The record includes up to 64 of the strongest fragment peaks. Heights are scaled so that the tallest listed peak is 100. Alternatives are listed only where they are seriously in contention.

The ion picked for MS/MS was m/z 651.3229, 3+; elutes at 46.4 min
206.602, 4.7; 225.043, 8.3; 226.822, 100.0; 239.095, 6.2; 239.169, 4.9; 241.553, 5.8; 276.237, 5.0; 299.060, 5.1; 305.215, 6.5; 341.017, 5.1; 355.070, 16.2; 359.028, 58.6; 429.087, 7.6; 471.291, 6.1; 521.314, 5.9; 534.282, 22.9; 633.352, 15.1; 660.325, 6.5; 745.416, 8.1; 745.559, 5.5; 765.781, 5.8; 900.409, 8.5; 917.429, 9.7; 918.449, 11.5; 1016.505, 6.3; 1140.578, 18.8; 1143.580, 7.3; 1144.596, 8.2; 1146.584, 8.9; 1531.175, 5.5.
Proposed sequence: [TMTpro]-NDVESSVQEENLER (90%)
Modifications: a TMTpro tag on the N-terminus; Elemental formula: C73[13C]7H131N21[15N]2O33; Monoisotopic mass: 1950.9455 Da; Intensity explained: 22%; Bonds covered: 5 of 13; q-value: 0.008
Identified fragments:
206.602, 4.7 (none); 225.043, 8.3 (none); 226.822, 100.0 (none); 239.095, 6.2 (none); 239.169, 4.9 (none); 241.553, 5.8 (none); 276.237, 5.0 (none); 299.060, 5.1 (none); 305.215, 6.5 (tag ion); 341.017, 5.1 (none); 355.070, 16.2 (none); 359.028, 58.6 (none); 429.087, 7.6 (none); 471.291, 6.1 (none); 521.314, 5.9 (none); 534.282, 22.9 (b2); 633.352, 15.1 (b3); 660.325, 6.5 (y5); 745.416, 8.1 (none); 745.559, 5.5 (none); 765.781, 5.8 (none); 900.409, 8.5 (y7-NH3); 917.429, 9.7 (y7); 918.449, 11.5 (b6-H2O); 1016.505, 6.3 (y8); 1140.578, 18.8 (none); 1143.580, 7.3 (none); 1144.596, 8.2 (none); 1146.584, 8.9 (none); 1531.175, 5.5 (none).

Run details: Digestion: trypsin. Tandem mass spectra were obtained on Orbitrap Fusion Lumos.